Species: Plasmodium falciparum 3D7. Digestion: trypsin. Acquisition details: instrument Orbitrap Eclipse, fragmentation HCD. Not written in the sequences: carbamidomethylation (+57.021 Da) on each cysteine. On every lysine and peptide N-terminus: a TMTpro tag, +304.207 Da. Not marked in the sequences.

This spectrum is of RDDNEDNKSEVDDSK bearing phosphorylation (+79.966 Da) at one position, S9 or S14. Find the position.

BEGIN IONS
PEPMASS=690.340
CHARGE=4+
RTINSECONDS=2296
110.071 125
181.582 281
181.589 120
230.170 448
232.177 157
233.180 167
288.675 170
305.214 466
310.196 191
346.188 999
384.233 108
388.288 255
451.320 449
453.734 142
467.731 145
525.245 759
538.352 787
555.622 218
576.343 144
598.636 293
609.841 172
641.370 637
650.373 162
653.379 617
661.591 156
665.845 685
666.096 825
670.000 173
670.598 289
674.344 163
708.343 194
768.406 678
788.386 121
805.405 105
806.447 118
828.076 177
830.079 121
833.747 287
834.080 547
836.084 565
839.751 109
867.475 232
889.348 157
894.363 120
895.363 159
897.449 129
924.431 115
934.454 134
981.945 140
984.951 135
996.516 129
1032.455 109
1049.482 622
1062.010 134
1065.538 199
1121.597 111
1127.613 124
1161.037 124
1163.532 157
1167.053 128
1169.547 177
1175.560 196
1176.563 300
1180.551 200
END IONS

Looking at y2 at 538.352, y3 at 653.379 and y4 at 768.406, the match is with S9, not with S14. The modification sits at S9, so the peptide is RDDNEDNKS(ph)EVDDSK.

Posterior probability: 99%
Identified fragments:
- y1, 451.320
- y2, 538.352
- y3, 653.379
- y4, 768.406
- y5, 867.475
- y6, 996.516
- b2, 576.343
- b2^2, 288.675
- b3^2, 346.188
- b4, 805.405
- b5, 934.454
- b5^2, 467.731
- b6, 1049.482
- b6^2, 525.245
- b7, 1163.532
- y7-H3PO4, 1065.538
- y9-H3PO4^2, 806.447
- b3-NH3, 674.344
- b4-NH3, 788.386
- b6-NH3, 1032.455
- b10-H3PO4^2, 897.449
- b13-H3PO4^2, 1062.010
- precursor-H3PO4^4, 665.845
- whole tag, 305.214
- precursor-H3PO4^4+i, 666.096